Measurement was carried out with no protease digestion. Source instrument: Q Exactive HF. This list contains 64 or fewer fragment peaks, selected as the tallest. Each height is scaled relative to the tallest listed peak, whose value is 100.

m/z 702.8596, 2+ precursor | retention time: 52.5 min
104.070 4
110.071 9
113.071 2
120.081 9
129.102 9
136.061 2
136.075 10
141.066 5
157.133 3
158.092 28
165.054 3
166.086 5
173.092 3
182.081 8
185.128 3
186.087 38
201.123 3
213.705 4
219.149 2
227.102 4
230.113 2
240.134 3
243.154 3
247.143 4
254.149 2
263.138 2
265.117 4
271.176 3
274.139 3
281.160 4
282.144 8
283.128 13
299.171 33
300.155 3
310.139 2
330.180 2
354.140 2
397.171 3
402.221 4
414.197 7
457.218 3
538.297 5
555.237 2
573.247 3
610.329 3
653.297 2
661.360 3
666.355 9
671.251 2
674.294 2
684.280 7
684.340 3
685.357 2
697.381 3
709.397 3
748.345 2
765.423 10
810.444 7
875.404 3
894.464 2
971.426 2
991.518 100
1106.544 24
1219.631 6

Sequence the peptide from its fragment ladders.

Precursor: m/z 702.8596; charge: 2+; neutral mass: 1403.705 Da.

y ions read from the C-terminal end; the starting point is water plus a proton (19.018):
y1 182.081: +163.063 = Y
y2 283.128: +101.047 = T
y4 538.297: +255.169 = possibly R + V
y5 666.355: +128.058 = Q
y6 765.423: +99.068 = V
y7 894.464: +129.041 = E
y8 991.518: +97.054 = P
y9 1106.544: +115.026 = D
y10 1219.631: +113.087 = L/I
Remainder from the last y ion to MH+: 185.08 = possibly A + N, or G + Q

For the b series, read from the N-terminus and start from a proton (1.007):
b2 186.087: +185.080 = possibly A + N, or G + Q
b3 299.171: +113.084 = L/I
b4 414.197: +115.026 = D

These singly charged ions give only part of the sequence: [gap 185.080]LDPEVQ[gap 255.169]TY. I and L are not distinguished.

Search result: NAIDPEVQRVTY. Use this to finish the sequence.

- NA: calculated 185.080, observed 185.080
- RV: calculated 255.170, observed 255.169
Peptide mass: 1403.704 Da (calculated).

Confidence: near certain, 99%
Peaks accounted for:
182.081	y1
283.128	y2
538.297	y4
666.355	y5
765.423	y6
894.464	y7
991.518	y8
1106.544	y9
1219.631	y10
186.087	b2
299.171	b3
414.197	b4
265.117	y2-H2O
281.160	b3-H2O
282.144	b3-NH3
397.171	b4-NH3
158.092	a2
271.176	a3
157.133	internal AI-CO
185.128	internal AI
201.123	internal VT
227.102	internal PE
300.155	internal AID
610.329	internal PEVQR
709.397	internal PEVQRV
136.075	immonium Y